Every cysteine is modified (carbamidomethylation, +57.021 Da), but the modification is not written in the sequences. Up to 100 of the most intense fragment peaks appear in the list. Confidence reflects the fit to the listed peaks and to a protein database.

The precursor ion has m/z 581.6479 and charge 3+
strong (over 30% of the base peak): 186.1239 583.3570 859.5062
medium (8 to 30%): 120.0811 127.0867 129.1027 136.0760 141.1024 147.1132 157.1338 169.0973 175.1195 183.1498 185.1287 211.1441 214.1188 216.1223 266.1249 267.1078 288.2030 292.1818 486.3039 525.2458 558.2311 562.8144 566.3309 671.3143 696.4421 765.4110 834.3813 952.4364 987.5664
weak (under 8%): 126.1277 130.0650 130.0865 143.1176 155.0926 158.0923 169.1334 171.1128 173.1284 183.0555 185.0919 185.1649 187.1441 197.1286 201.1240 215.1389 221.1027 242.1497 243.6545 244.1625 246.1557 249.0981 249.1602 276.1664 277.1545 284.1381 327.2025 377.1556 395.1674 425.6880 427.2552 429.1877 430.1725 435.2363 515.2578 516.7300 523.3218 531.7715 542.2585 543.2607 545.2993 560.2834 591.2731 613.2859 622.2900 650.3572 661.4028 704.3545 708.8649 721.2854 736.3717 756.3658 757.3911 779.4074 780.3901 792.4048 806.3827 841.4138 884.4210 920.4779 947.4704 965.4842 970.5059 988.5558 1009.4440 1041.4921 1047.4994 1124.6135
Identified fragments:
583.3570 y5
186.1239 a2
859.5062 y7
136.0760 immonium Y
214.1188 b2
486.3039 y4
175.1195 y1
292.1818 y5^2+
987.5664 y8
696.4421 y6
266.1249 int. HQ
183.1498 int. IP-CO
562.8144 y9^2+
566.3309 y5-NH3
765.4110 y12^2+
211.1441 int. IP
267.1078 int. EH
558.2311 int. YEHQ
249.1602 int. LY-CO
430.1725 int. YEH
543.2607 int. LYEH
249.0981 int. EH-H2O
395.1674 int. EHQ
884.4210 b7
327.2025 b3
1047.4994 b8
197.1286 int. IT-H2O
277.1545 int. LY
187.1441 int. IT-CO
158.0923 y1-NH3
429.1877 int. HQY
243.6545 y4^2+
708.8649 y11^2+
377.1556 int. EHQ-H2O
1124.6135 y9
215.1389 int. IT
276.1664 y2
756.3658 b6
Rank 1: NVLYEHQYIPPITR 99%
Modified residues: none; Elemental formula: C81H123N21O22; Calculated monoisotopic mass: 1741.9152 Da; Explained intensity: 58%; Bond coverage: 10 of 13; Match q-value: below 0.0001; From protein: ZM domain-containing protein (hpo-34, K8FDY0); Protein positions: 1166-1179; Protein's organism: Caenorhabditis elegans; Measured neutral mass: 1741.922 Da; Order not shown by the fragments: N1-V2, Y4-E5, P11-I12

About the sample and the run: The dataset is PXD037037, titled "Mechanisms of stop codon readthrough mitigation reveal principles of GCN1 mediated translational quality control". Species listed for the study: Caenorhabditis elegans and Homo sapiens. Proteolysis was carried out with trypsin. The instrument was Q Exactive HF, and the fragmentation method was HCD.